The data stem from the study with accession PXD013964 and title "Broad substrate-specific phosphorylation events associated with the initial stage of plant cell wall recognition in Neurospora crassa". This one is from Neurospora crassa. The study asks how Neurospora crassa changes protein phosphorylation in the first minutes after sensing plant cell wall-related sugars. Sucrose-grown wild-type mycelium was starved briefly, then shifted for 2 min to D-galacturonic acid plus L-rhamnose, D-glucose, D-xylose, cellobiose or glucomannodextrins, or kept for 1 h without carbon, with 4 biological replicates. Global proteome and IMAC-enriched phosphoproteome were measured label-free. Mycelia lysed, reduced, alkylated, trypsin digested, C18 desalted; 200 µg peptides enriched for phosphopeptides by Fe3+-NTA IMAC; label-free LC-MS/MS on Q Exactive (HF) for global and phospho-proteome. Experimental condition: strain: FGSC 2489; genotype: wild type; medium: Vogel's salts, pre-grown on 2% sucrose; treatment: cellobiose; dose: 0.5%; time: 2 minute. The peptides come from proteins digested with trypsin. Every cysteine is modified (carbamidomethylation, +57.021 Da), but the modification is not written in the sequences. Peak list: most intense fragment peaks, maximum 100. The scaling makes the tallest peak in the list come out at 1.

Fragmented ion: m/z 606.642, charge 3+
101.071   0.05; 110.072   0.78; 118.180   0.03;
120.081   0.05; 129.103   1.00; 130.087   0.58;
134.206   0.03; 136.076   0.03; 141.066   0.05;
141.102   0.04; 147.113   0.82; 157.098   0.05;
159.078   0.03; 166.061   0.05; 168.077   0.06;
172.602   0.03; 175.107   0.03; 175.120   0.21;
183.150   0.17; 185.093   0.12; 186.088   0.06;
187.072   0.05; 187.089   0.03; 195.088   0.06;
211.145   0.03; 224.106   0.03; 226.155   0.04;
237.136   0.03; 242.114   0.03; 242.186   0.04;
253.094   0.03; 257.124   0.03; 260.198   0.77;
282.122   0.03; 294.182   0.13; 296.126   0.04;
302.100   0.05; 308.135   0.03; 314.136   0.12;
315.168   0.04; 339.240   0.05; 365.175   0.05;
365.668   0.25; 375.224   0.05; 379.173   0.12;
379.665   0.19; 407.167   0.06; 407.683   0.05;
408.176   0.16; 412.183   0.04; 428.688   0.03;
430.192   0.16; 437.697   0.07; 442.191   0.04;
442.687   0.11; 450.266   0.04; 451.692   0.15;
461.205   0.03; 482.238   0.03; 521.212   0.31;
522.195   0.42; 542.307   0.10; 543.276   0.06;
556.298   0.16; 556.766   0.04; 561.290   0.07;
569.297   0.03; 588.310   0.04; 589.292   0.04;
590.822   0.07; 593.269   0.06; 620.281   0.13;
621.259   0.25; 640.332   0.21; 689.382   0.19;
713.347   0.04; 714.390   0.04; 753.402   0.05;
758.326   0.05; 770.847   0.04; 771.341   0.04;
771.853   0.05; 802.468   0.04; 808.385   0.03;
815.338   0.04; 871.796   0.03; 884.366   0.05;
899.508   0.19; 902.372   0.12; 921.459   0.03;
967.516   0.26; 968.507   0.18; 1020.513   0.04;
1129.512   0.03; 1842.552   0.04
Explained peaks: 101.071 = a1, 110.072 = immonium H, 129.103 = y1-H2O, 130.087 = y1-NH3, 141.066 = int. GT-H2O, 147.113 = y1, 157.098 = int. SP-CO, 159.078 = int. GT, 168.077 = b2-H2O, 183.150 = int. PL-CO, 185.093 = int. SP, 186.088 = b2, 187.072 = int. AD, 195.088 = int. HG, 211.145 = int. PL, 237.136 = int. VH, 242.114 = int. GSP, 242.186 = y2-H2O, 253.094 = int. HD, 260.198 = y2, 282.122 = int. HGS, 302.100 = int. ADD, 315.168 = int. KAD, 339.240 = int. PLK, 375.224 = y3, 379.173 = b7-H2O 2+, 379.665 = b7-NH3 2+, 407.167 = b4-NH3, 407.683 = b8-H2O 2+, 408.176 = b8-NH3 2+, 430.192 = int. KADD, 450.266 = y8 2+, 451.692 = b9-NH3 2+, 521.212 = b5-H2O, 522.195 = b5-NH3, 543.276 = y5-H2O, 556.766 = b11-NH3 2+, 561.290 = y5, 590.822 = y11 2+, 620.281 = b6-H2O, 621.259 = b6-NH3, 640.332 = int. PLKADD, 689.382 = y6, 713.347 = b14-H2O 2+, 758.326 = b7-NH3, 802.468 = y7, 815.338 = b8-NH3, 902.372 = b9-NH3
Interpretation: QGTHDVHGSPLKADDIK
Assignment confidence: almost certain
Modifications: none
Formula: C77H124N24O27
Calculated monoisotopic mass: 1816.9068 Da
Source protein: Transketolase (NCU01328, F5HDV2)
Stretches of unproven order: Q1-G2, T3-V6, H7-S9, A13-D14